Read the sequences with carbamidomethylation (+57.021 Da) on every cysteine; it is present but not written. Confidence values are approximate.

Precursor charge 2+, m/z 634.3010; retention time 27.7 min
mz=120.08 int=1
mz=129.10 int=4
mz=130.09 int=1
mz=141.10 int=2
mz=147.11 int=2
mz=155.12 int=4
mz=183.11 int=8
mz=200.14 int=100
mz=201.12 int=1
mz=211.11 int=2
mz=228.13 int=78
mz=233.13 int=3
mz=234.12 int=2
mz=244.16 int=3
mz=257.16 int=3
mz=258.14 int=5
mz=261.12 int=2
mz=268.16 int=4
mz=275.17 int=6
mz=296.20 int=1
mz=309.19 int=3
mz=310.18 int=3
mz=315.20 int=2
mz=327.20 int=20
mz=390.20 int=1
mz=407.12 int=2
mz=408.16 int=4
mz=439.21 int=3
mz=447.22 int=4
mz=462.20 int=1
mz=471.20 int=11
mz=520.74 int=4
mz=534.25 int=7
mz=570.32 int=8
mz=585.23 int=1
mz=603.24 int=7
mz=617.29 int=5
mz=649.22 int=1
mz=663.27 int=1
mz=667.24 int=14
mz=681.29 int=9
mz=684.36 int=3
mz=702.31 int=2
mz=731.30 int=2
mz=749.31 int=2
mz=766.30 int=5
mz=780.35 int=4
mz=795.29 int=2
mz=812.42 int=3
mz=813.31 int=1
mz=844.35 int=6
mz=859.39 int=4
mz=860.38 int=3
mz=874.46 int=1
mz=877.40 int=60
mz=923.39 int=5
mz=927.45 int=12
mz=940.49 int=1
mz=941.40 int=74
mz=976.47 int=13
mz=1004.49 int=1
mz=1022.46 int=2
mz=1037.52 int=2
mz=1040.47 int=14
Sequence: NIVPYM[Oxidation]SGDQK [near certain, 99%]
Modified residues: oxidation on M6 | Calculated mass: 1266.5914 Da | Precursor error: -3.1 ppm | Cleavages seen: 9 of 10 | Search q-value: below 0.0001 | Protein: Aminopeptidase N-like protein (Fjoh_1773, A5FJ10) | Location: 478-488 | Taxon: Flavobacterium johnsoniae
Assignments:
mz=120.08 int=1 [n/a]
mz=129.10 int=4 [y1-H2O]
mz=130.09 int=1 [y1-NH3]
mz=141.10 int=2 [n/a]
mz=147.11 int=2 [y1]
mz=155.12 int=4 [n/a]
mz=183.11 int=8 [n/a]
mz=200.14 int=100 [a2]
mz=201.12 int=1 [n/a]
mz=211.11 int=2 [b2-NH3]
mz=228.13 int=78 [b2]
mz=233.13 int=3 [int(PY-CO)]
mz=234.12 int=2 [n/a]
mz=244.16 int=3 [n/a]
mz=257.16 int=3 [y2-H2O]
mz=258.14 int=5 [y2-NH3]
mz=261.12 int=2 [int(PY)]
mz=268.16 int=4 [n/a]
mz=275.17 int=6 [y2]
mz=296.20 int=1 [n/a]
mz=309.19 int=3 [b3-H2O]
mz=310.18 int=3 [b3-NH3]
mz=315.20 int=2 [n/a]
mz=327.20 int=20 [b3]
mz=390.20 int=1 [y3]
mz=407.12 int=2 [int(M[Oxidation]SGD)]
mz=408.16 int=4 [int(PYM[Oxidation])]
mz=439.21 int=3 [y8-CH4SO^2]
mz=447.22 int=4 [y4]
mz=462.20 int=1 [y8-H2O^2]
mz=471.20 int=11 [y8^2]
mz=520.74 int=4 [y9^2]
mz=534.25 int=7 [y5]
mz=570.32 int=8 [n/a]
mz=585.23 int=1 [n/a]
mz=603.24 int=7 [n/a]
mz=617.29 int=5 [y6-CH4SO]
mz=649.22 int=1 [n/a]
mz=663.27 int=1 [y6-H2O]
mz=667.24 int=14 [int(PYM[Oxidation]SGD)]
mz=681.29 int=9 [y6]
mz=684.36 int=3 [n/a]
mz=702.31 int=2 [n/a]
mz=731.30 int=2 [n/a]
mz=749.31 int=2 [n/a]
mz=766.30 int=5 [n/a]
mz=780.35 int=4 [y7-CH4SO]
mz=795.29 int=2 [n/a]
mz=812.42 int=3 [n/a]
mz=813.31 int=1 [n/a]
mz=844.35 int=6 [y7]
mz=859.39 int=4 [n/a]
mz=860.38 int=3 [n/a]
mz=874.46 int=1 [n/a]
mz=877.40 int=60 [y8-CH4SO]
mz=923.39 int=5 [y8-H2O]
mz=927.45 int=12 [n/a]
mz=940.49 int=1 [n/a]
mz=941.40 int=74 [y8]
mz=976.47 int=13 [y9-CH4SO]
mz=1004.49 int=1 [n/a]
mz=1022.46 int=2 [y9-H2O]
mz=1037.52 int=2 [n/a]
mz=1040.47 int=14 [y9]

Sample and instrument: The sample comes from Flavobacterium johnsoniae UW101. Protein cleavage by trypsin. Analysis was carried out on Orbitrap Fusion Lumos.